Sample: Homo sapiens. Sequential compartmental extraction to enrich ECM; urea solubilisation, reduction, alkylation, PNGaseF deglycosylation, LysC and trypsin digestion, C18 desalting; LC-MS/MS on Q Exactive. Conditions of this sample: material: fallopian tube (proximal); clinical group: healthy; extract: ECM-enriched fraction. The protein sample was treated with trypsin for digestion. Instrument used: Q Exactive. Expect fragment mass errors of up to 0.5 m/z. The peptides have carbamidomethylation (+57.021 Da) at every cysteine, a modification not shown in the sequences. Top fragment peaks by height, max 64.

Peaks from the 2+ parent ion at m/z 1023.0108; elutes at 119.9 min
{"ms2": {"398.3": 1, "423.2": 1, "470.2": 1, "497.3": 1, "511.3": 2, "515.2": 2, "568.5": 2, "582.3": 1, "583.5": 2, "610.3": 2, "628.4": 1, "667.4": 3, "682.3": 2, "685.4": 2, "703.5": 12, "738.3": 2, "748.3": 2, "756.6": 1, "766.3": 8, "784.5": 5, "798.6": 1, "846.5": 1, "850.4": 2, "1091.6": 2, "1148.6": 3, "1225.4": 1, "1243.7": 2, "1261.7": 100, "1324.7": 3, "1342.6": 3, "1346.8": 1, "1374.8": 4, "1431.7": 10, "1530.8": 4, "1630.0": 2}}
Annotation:
ion	m/z
y13	1261.7
y7	703.5
y15	1431.7
b9-H2O	766.3
b9	784.5
y14	1374.8
y16	1530.8
b15	1342.6
b15-H2O	1324.7
y12	1148.6
y11	1091.6
Candidate peptides:
* VGVSGDVGLP[Oxidation]GAP[Oxidation]GFP[Oxidation]GVAGMR (35%)
* something unlisted (65%)